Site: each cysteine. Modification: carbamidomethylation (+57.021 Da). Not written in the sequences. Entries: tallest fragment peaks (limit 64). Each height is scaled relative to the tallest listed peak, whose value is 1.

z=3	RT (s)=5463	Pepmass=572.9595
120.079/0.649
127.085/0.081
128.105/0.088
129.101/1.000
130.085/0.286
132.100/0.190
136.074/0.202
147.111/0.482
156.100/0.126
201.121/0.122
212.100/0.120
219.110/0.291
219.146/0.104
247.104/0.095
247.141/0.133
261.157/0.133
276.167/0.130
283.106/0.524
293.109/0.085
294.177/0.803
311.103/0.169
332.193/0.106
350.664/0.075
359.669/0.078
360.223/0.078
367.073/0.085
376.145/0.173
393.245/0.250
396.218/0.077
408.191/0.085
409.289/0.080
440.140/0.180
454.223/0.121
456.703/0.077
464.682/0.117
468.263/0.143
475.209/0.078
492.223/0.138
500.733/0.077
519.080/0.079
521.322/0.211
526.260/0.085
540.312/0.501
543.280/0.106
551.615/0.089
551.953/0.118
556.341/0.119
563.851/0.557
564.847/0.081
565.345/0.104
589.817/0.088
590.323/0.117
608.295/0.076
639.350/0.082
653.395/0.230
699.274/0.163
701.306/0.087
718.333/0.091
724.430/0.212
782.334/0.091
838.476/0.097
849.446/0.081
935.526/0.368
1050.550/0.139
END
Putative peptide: M[+15.9949]YEVKDPNAIFVFK
ID confidence: almost certain
PTMs: oxidation on M1; Molecular formula: C81H121N17O22S; Precursor error: -1.5 ppm; Matched intensity: 65%; Bond coverage: 11 of 13; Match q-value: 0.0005
Labelled peaks:
129.10: y1-H2O
294.18: y2
120.08: F immonium
283.11: a2
540.31: y4
147.11: y1
935.53: y8
130.09: y1-NH3
393.25: y3
653.40: y5
724.43: y6
136.07: Y immonium
440.14: b3
376.15: b3-CH4SO
311.10: b2
468.26: y8^2+
1050.55: y9
247.14: internal-FV
261.16: internal-IF
276.17: y2-H2O
212.10: internal-PN
332.19: internal-AIF
219.15: internal-FV-CO
838.48: y7
247.10: b2-CH4SO
718.33: b6-CH4SO
782.33: b6
293.11: internal-YE
360.22: internal-IFV
396.22: internal-PNAI

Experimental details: Experimental condition: organism: Nicotiana benthamiana. Proteins were cut into peptides with trypsin. Recorded with HCD fragmentation (instrument: Orbitrap Exploris 480).